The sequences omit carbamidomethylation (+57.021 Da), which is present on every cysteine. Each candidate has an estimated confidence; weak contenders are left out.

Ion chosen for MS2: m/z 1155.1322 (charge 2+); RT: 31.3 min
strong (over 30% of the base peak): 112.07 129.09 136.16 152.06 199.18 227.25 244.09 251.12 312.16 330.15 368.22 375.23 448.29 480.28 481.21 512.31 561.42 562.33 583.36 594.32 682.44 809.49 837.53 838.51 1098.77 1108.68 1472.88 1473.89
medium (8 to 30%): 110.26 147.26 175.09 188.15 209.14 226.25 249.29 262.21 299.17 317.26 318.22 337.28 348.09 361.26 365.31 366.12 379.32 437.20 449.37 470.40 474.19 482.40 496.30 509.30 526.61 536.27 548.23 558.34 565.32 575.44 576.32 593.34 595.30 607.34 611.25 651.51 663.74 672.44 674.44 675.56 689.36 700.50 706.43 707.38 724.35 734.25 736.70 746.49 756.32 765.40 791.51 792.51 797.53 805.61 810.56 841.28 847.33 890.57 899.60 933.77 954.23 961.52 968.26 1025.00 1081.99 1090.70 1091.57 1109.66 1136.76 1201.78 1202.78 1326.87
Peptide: LIDKTEHPGPLPETVVAHLDK (0.99)
Mods: none; Formula: C104H169N27O32; Precursor mass error: +3.1 ppm; Matched intensity: 34%; Cleavages seen: 12 of 20; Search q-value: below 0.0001; Protein: S-adenosylmethionine decarboxylase proenzyme (speD, P0A7F7); Position in protein: 91-111; Protein's organism: Escherichia coli; Neutral mass: 2308.250 Da
Marked peaks: {"b7": 837.53, "a7": 809.49, "y14": 1472.88, "y4": 512.31, "y1-H2O": 129.09, "y5": 583.36, "y20 2+": 1098.77, "a2": 199.18, "y14 isotope": 1473.89, "b7 isotope": 838.51, "y10": 1108.68, "b2": 227.25, "y3": 375.23, "y6": 682.44, "b6": 700.50, "b11": 1201.78, "immonium H": 110.26, "b2-H2O": 209.14, "b18 2+": 968.26, "y2": 262.21, "y1": 147.26, "b4": 470.40, "a6": 672.44, "y15 2+ or b15-H2O 2+": 805.61, "y5-H2O": 565.32, "y10 isotope": 1109.66, "b11 isotope": 1202.78}

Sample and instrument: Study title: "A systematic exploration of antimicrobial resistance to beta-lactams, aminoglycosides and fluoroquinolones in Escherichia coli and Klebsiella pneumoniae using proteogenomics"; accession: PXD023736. This sample is of Escherichia coli origin. Clinical Escherichia coli and Klebsiella pneumoniae isolates were profiled by whole genome sequencing, broth microdilution susceptibility testing and shotgun proteomics to see which antimicrobial resistance proteins can be detected by LC-MS/MS and explain resistance to beta-lactams, aminoglycosides and fluoroquinolones. Protein abundances, including porins, were compared between resistant and susceptible isolates. Conditions of this sample: material: cell pellet; medium: Mueller-Hinton II broth; time: overnight culture. The protein sample was treated with trypsin for digestion. Fragment spectra were generated by HCD and measured on Orbitrap Fusion Lumos. Fragment m/z values are accurate only to about 0.5.